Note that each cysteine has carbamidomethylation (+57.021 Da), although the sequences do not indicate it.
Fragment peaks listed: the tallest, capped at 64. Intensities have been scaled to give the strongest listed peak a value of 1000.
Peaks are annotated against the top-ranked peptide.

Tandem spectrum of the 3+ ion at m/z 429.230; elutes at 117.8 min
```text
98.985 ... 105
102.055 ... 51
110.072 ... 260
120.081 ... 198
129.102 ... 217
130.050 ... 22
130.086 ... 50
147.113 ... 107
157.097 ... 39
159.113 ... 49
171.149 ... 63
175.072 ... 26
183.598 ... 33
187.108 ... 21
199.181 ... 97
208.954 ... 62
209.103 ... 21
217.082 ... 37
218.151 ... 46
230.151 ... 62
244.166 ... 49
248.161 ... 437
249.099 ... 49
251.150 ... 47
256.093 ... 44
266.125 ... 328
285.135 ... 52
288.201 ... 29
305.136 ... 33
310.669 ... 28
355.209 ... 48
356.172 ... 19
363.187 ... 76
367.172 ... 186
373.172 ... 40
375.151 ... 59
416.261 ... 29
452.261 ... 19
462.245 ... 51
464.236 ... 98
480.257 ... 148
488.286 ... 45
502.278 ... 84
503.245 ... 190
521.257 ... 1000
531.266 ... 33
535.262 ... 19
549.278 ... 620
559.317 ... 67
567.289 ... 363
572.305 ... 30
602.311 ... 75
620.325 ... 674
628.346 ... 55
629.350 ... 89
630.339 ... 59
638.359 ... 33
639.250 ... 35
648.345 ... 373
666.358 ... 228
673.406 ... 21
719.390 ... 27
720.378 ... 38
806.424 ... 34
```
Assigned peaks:
110.072	immonium H
129.102	y1-H2O
130.086	y1-NH3
147.113	y1
157.097	internal VG
159.113	internal SV-CO
187.108	internal SV
217.082	internal TD
230.151	y2-H2O
248.161	y2
249.099	b2-NH3
266.125	b2
310.669	y6²⁺
363.187	y3
367.172	b3
373.172	internal VGTD
375.151	internal GTDT
452.261	a4
464.236	y4
480.257	b4
503.245	y5-H2O
521.257	y5
549.278	b5-H2O
567.289	b5
602.311	y6-H2O
620.325	y6
638.359	a6
648.345	b6-H2O
666.358	b6
719.390	y7
806.424	y8
Peptide matches:
- HQTLSVVGTDTK, probability 99%
Modified residues: none
Calculated monoisotopic mass: 1284.6674 Da
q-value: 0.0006
From protein: Beta sliding clamp (dnaN, O25242)

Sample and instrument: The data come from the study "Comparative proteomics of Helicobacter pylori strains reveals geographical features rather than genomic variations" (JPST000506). Experimental condition: organism: Helicobacter pylori. Cleaved with trypsin.